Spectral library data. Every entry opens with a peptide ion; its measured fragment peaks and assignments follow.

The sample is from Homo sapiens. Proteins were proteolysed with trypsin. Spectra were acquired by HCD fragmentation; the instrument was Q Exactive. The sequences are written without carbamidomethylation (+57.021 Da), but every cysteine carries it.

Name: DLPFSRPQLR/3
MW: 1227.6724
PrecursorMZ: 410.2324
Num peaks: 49
102.06 2
110.07 4
112.09 2 imm(R-NH3)
115.09 2
120.08 16 imm(F)
129.10 12
130.07 2
130.09 3
136.08 4
138.09 2
141.10 6
147.11 4
156.10 4
157.13 1
158.09 2 y1-NH3
175.12 15 y1
183.11 5
184.10 3
187.11 1
201.12 72 a2
217.13 15 internal-PF-CO
229.12 5 b2
243.14 2
245.13 5 internal-PF
246.16 3
288.20 1 y2
334.19 25 y8³⁺
347.17 4
359.24 5
378.73 23 y6²⁺
401.68 1
443.25 1 y7-H2O²⁺
443.75 2 y7-NH3²⁺
452.26 63 y7²⁺
488.28 6
491.78 4 y8-H2O²⁺
492.28 10 y8-NH3²⁺
500.79 100 y8²⁺
502.27 3
513.32 9 y4
559.32 2
616.35 5
739.42 8 y6-NH3
798.47 4
799.45 2
826.45 2
843.48 1
844.47 3
886.49 6 y7-NH3
Conf.: 0.99

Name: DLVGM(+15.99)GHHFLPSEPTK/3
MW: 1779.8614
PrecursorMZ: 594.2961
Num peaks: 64
101.07 3
102.06 6 imm(E)
110.07 9 imm(H)
120.08 27 imm(F)
129.10 24 y1-H2O
130.09 12 y1-NH3
136.08 10
141.10 8
143.12 4
147.11 19 y1
166.09 25
173.13 10
175.12 6
183.11 6
185.17 6
187.14 9
197.13 6
199.11 6 internal-PT
201.12 100 a2
201.14 3
215.14 9
227.10 4 internal-EP
229.12 33 b2
230.08 5
243.11 8
248.16 14 y2
253.12 15
282.15 6
286.01 3
327.20 4 y3-H2O
345.21 31 y3
355.07 10
356.07 11
357.07 4
410.20 11
481.24 8
559.22 5
585.84 6
658.34 23 y6
695.35 14
726.41 5
727.34 17
732.35 4
744.89 14 y14-CH4SO²⁺
745.39 17 y14-CH4SO²⁺ isotope
767.88 4 y14-H2O²⁺
771.42 6 y7
776.88 15 y14²⁺
777.39 16 y14²⁺ isotope
796.35 5
809.45 3
827.46 6
828.45 5
834.46 9
858.40 5
874.46 5
895.41 4
900.50 3
918.48 7
940.53 6
941.53 7
947.55 8
1055.54 5 y9
1056.55 6 y9 isotope
Conf.: 0.99

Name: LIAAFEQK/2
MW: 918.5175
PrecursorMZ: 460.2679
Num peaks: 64
101.07 10 imm(Q)
102.06 11 imm(E)
110.07 14
119.05 10
120.08 56 imm(F)
129.07 12
129.10 46 y1-H2O
130.07 15
130.09 18 y1-NH3
132.08 37
136.08 95
141.10 10
147.11 31 y1
157.10 20
157.13 11
159.09 7
170.06 8
175.12 34
187.09 24
187.11 17
187.14 31
199.18 100 a2
200.10 15
201.12 17
207.11 15
216.11 41
218.15 9
227.18 25 b2
235.11 8
240.10 7
244.11 24
255.15 24
257.16 14 y2-H2O
258.14 18 y2-NH3
260.20 8
262.14 7
272.12 47
272.17 36
275.17 19 y2
277.12 14
290.15 9 internal-AAF
343.20 10
363.19 19
385.26 15
386.20 10 y3-H2O
404.22 9 y3
409.22 9
419.19 9 internal-AAFE
435.19 8
476.27 10
510.27 22
548.32 71
551.28 15 y4
622.32 16 y5
647.39 39
675.37 41
685.33 21
693.36 73 y6
755.38 10
756.38 13
757.38 15
762.42 26
806.43 8 y7
819.44 60
Conf.: 0.99

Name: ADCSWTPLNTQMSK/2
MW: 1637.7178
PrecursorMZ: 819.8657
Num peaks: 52
102.05 3
110.07 5
113.28 3
120.08 22
129.07 4
129.10 20 y1-H2O
130.07 4
130.09 4 y1-NH3
133.04 19 imm(C(cam))
136.08 6
143.12 6
147.11 6 y1
159.08 5 a2
159.09 6 imm(W)
169.13 3
171.11 6
175.12 5
187.07 7 b2
213.40 4
214.12 4
226.12 3
234.15 6 y2
248.07 5 internal-CS
256.09 5
258.96 3
270.18 7
276.07 12 internal-DC
325.12 12
343.13 18
347.10 17 b3
416.13 6
493.25 4 y4
548.81 4
554.30 4 internal-PLNTQ
592.22 6
594.29 5 y5
602.19 4 b5-H2O
625.24 6
658.47 7
675.66 20
708.33 21 y6
728.91 5
750.69 6
771.36 4
772.35 4
821.81 13
901.43 6 y8-NH3
918.47 100 y8
1019.51 37 y9
1205.58 5 y10
1292.60 5
1323.27 4
Conf.: 0.99